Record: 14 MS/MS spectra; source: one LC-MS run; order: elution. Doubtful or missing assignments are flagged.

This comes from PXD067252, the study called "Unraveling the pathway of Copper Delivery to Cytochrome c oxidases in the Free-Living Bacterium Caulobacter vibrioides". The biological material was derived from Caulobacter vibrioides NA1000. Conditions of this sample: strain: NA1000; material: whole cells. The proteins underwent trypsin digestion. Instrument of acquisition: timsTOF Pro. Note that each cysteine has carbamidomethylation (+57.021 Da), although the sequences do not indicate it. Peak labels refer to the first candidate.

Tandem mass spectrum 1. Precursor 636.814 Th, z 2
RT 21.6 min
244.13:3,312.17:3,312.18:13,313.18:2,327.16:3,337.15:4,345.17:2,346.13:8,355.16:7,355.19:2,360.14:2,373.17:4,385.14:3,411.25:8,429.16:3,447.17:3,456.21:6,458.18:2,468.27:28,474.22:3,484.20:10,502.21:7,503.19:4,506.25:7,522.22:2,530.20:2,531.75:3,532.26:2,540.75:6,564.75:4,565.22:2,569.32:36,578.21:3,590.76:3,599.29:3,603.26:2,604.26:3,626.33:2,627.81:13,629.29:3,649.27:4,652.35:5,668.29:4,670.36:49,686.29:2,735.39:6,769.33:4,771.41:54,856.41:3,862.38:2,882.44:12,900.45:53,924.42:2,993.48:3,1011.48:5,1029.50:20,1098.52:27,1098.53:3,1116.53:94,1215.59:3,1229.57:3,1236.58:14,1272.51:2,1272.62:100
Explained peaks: none
Assignment: no confident match
Precursor neutral mass: 1271.613 Da

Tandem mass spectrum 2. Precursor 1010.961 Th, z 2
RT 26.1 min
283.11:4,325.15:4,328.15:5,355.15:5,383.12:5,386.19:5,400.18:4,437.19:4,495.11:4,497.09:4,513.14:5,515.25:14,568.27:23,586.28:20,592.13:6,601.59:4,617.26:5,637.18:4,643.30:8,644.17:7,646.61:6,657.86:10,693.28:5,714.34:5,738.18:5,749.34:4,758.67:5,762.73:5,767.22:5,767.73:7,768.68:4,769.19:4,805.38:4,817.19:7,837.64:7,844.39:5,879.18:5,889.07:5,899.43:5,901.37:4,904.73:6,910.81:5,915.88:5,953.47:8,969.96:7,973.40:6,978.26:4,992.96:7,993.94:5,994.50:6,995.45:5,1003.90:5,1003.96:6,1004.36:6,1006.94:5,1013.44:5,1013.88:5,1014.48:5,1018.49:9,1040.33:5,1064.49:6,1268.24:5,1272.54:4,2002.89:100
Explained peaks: none
Assignment: unknown
Precursor neutral mass: 2019.907 Da

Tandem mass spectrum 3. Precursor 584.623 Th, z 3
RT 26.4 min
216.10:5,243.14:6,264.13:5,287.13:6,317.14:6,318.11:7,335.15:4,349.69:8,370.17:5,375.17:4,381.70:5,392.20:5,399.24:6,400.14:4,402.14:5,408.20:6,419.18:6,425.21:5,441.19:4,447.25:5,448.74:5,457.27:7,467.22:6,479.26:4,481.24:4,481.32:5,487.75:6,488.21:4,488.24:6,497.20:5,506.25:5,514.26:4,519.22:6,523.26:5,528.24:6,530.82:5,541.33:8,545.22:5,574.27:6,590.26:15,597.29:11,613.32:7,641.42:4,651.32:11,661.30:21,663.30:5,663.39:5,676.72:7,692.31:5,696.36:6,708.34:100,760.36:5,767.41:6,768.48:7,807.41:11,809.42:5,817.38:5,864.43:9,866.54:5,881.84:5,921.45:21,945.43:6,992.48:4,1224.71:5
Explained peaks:
int(SGA)	216.10
int(SGAA)	287.13
b4	375.17
y3-NH3	392.20
y11-NH3^2+	488.24
b6	519.22
y4	523.26
b7	590.26
b8-CH4SO	597.29
y6	651.32
b8	661.30
y7	708.34
b9	760.36
b10-CH4SO	767.41
y8	807.41
y9	864.43
y10	921.45
b12	945.43
y11	992.48
Assignment: GAM[Oxidation]VSGAAVAGGVGGANYAR, probability 99%
Explained intensity: 51%; Bond coverage: 11 of 19; Precursor neutral mass: 1750.847 Da; Residues the ladder does not order: G1-V4, S5-G6, G15-A16, N17-R20

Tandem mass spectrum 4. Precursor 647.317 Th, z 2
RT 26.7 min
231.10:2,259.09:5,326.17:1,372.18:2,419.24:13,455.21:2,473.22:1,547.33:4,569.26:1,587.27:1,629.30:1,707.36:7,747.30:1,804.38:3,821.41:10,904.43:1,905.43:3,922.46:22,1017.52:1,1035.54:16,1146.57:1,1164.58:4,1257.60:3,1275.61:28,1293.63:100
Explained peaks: none
Assignment: unassigned
Precursor neutral mass: 1292.619 Da

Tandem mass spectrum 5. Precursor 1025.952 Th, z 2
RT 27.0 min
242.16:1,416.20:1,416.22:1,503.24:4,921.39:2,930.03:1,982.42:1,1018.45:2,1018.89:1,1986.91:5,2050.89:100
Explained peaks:
y4	416.22
y5	503.24
precursor	2050.89
Assignment: M[Oxidation]DRDICITNGPCVSPDGK, probability 60%
Precursor neutral mass: 2049.889 Da

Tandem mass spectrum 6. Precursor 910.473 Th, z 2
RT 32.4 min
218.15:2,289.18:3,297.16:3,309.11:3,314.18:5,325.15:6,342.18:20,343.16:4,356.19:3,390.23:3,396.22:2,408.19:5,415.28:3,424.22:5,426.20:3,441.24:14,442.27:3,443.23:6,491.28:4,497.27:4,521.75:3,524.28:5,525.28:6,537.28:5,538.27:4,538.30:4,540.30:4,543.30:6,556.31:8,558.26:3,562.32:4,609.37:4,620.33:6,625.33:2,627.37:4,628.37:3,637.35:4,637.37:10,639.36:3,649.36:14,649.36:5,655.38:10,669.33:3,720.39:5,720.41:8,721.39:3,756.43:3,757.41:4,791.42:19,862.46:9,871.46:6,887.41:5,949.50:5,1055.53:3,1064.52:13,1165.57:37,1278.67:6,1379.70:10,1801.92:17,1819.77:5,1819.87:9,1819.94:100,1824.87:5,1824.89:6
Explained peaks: none
Assignment: unassigned
Precursor neutral mass: 1818.931 Da

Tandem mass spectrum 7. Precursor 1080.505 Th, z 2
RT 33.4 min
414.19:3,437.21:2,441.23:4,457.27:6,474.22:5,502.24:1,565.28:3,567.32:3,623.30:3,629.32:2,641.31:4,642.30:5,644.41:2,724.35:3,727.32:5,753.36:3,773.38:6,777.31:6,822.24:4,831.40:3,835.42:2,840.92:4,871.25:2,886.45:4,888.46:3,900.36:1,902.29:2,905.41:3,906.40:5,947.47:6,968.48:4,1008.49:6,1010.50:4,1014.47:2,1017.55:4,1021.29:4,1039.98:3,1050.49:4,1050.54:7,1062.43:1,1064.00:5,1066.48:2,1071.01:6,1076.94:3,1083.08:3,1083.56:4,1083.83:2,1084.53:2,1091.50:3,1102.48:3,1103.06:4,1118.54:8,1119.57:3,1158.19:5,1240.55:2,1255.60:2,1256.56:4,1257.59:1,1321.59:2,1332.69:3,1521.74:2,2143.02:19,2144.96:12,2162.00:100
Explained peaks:
y3	437.21
y4	565.28
b5-H2O	623.30
b5	641.31
b6-H2O	724.35
y6	773.38
y7	886.45
b7	905.41
y9	1118.54
y10	1255.60
b10-H2O	1256.56
Assignment: FEHNITYHTMLHAQFDR, probability 90%
Explained intensity: 12%; Bond coverage: 7 of 16; Precursor neutral mass: 2158.995 Da; Residues the ladder does not order: F1-I5, T6-Y7, T9-M10, H12-A13, F15-R17

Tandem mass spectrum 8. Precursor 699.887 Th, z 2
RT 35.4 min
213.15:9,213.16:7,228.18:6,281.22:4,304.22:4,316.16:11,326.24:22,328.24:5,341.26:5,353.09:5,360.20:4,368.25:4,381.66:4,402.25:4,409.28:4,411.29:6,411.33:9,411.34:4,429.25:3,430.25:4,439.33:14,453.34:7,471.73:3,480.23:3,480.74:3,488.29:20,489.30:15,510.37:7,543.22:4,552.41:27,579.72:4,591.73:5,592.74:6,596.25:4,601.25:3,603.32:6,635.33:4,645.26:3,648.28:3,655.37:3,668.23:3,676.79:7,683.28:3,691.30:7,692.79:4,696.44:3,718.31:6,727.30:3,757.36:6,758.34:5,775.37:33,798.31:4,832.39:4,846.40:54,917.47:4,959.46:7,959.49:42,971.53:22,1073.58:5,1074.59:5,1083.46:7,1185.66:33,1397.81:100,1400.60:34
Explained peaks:
a3	341.26
y8-NH3^2+	471.73
y6-H2O	757.36
y6-NH3	758.34
y6	775.37
y7	846.40
y8	959.49
Assignment: RLVAIANYTYSK, probability 25%
Precursor neutral mass: 1397.759 Da
Likely interfering peptide: VLLLLAGDDQGRK, 2+, precursor 699.41. Ions: b2 213.16, b3 326.24, y4 488.29, b5 552.41, y5 603.32, y11 1185.66

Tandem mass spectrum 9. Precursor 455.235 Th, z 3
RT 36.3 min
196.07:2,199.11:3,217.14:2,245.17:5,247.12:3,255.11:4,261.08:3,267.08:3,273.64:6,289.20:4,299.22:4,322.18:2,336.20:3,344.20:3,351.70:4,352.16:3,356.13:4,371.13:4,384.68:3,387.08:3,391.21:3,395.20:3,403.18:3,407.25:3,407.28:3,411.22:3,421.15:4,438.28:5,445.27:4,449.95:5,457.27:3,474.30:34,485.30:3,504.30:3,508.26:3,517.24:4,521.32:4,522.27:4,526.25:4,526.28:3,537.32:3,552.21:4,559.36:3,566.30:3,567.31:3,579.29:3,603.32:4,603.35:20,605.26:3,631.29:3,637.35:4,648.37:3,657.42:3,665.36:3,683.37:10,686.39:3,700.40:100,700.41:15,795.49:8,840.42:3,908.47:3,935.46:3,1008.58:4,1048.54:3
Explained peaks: none
Assignment: none found
Precursor neutral mass: 1362.683 Da

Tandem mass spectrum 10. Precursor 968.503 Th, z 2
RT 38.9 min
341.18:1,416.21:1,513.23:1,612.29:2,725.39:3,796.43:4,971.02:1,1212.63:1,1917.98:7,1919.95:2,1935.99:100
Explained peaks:
b3	341.18
b5	513.23
b6	612.29
b7	725.39
b8	796.43
Assignment: KPDGDVLAMNVIEEIHR, probability 90%
Explained intensity: 9%; Bond coverage: 5 of 16; Precursor neutral mass: 1934.991 Da; Residues the ladder does not order: K1-D3, G4-D5, M9-R17

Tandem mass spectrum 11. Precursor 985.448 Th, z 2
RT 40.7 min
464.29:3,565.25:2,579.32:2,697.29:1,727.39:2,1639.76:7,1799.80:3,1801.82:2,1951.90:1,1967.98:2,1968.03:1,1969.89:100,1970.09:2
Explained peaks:
y4	464.29
b5	565.25
y5	579.32
y14	1639.76
y15	1799.80
precursor	1969.89
Assignment: GLCPHCGEGYLFDGFLK, probability 90%
Explained intensity: 92%; Bond coverage: 5 of 16; Precursor neutral mass: 1968.881 Da; Residues the ladder does not order: G1-L2, P4-H5, C6-F12, G14-K17

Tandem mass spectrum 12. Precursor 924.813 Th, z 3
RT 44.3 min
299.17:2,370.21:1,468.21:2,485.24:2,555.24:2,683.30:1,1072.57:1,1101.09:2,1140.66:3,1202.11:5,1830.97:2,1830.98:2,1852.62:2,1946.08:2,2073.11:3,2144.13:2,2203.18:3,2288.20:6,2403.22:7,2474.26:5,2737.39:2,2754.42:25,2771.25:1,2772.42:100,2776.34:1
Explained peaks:
b3	299.17
b4	370.21
b5-NH3	468.21
b5	485.24
b6-NH3	555.24
b8-NH3	683.30
y20^2+	1072.57
y21^2+	1101.09
y11	1140.66
y23^2+	1202.11
y17	1830.98
y19	2073.11
y20	2144.13
y22	2288.20
y23	2403.22
y24	2474.26
precursor	2772.42
Assignment: QGLADSGAELCGLTMKPVGQIVEASLK, probability 90%
Explained intensity: 79%; Bond coverage: 8 of 26; Precursor neutral mass: 2771.417 Da; Residues the ladder does not order: Q1-L3, E9-L10, C11-K16, P17-K27

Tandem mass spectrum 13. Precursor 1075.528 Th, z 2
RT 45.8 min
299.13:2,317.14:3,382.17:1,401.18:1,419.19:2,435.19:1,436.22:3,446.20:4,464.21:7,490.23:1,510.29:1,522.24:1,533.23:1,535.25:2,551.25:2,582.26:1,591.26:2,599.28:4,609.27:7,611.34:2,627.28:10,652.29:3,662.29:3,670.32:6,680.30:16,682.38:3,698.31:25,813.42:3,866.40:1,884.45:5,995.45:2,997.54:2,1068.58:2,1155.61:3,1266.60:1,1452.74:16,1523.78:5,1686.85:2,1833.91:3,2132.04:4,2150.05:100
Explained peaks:
b4-H2O	299.13
b4	317.14
int(AFY)	382.17
a5	436.22
b5-H2O	446.20
b5	464.21
y4	510.29
a6	599.28
b6-H2O	609.27
y5	611.34
b6	627.28
a7	670.32
b7-H2O	680.30
y6	682.38
b7	698.31
y7	813.42
b9	866.40
y8	884.45
b10	995.45
y9	997.54
y10	1068.58
y11	1155.61
b13	1266.60
y14	1452.74
y15	1523.78
y16	1686.85
y17	1833.91
precursor	2150.05
Assignment: TGSAFYAPAESAIAMATSYLK, probability 99%
Explained intensity: 91%; Bond coverage: 13 of 20; Precursor neutral mass: 2149.041 Da; Residues the ladder does not order: T1-A4, P8-A9, S18-K21

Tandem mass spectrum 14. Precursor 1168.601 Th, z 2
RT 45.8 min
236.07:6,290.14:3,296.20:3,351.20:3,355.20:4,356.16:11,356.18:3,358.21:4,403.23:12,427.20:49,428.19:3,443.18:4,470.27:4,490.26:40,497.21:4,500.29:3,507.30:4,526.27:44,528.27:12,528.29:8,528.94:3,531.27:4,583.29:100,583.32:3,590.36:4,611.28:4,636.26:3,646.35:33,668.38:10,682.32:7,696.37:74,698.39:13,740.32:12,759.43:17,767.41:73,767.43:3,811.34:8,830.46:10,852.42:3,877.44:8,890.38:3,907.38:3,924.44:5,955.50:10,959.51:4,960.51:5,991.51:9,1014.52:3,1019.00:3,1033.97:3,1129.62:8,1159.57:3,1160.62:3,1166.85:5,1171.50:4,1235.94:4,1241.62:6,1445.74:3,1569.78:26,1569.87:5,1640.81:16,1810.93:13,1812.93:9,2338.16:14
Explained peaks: none
Assignment: not identified
Precursor neutral mass: 2335.187 Da